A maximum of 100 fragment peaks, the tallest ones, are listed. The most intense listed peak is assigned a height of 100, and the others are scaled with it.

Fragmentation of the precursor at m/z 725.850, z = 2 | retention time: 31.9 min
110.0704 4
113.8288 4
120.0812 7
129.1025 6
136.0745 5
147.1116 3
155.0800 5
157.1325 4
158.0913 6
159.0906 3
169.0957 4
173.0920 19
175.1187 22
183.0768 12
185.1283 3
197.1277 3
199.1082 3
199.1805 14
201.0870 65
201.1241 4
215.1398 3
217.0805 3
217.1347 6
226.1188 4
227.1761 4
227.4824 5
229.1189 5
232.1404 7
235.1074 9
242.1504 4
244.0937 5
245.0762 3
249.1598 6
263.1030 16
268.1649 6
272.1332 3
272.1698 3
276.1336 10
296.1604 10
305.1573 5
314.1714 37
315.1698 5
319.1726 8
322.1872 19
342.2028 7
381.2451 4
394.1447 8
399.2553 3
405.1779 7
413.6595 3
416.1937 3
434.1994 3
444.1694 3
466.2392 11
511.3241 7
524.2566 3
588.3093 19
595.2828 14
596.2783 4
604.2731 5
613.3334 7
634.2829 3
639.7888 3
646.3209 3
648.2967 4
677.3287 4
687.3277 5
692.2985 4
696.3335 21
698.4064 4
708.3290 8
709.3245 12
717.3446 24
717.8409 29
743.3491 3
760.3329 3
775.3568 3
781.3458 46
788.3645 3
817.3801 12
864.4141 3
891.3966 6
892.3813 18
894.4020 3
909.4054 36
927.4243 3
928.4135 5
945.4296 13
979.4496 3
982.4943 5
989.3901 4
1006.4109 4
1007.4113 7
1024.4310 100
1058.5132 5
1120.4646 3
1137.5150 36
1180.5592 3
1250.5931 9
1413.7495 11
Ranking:
1. EALIDQGEEFSGR (prob. 90%)
Monoisotopic mass: 1449.6736 Da
Neutral mass: 1449.685 Da
Peak assignments: {"120.0812": "imm. F", "157.1325": "internal AL-28", "158.0913": "y1-17", "173.0920": "a2", "175.1187": "y1", "183.0768": "b2-18", "185.1283": "internal AL", "199.1805": "internal LI-28", "201.0870": "b2", "201.1241": "internal ID-28", "227.1761": "internal LI", "229.1189": "internal ID", "232.1404": "y2", "235.1074": "internal FS", "244.0937": "internal DQ", "296.1604": "b3-18", "314.1714": "b3", "319.1726": "y3", "342.2028": "internal LID", "444.1694": "internal QGEE", "466.2392": "y4", "595.2828": "y5", "781.3458": "y7", "891.3966": "y8-18", "892.3813": "y8-17", "909.4054": "y8", "1007.4113": "y9-17", "1024.4310": "y9", "1137.5150": "y10", "1250.5931": "y11"}

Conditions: This one is from Bos taurus. Rumen epithelium ground in liquid nitrogen, lysed in urea buffer, reduced, alkylated, acetone precipitated, trypsin digested and C18 desalted. Label-free nanoLC-MS/MS on a C18 column with a Q Exactive HF, data-dependent top-40 HCD. Recorded for this sample: strain: Holstein; material: rumen epithelium. The peptides come from proteins digested with trypsin. Run on Q Exactive HF, fragmented with HCD.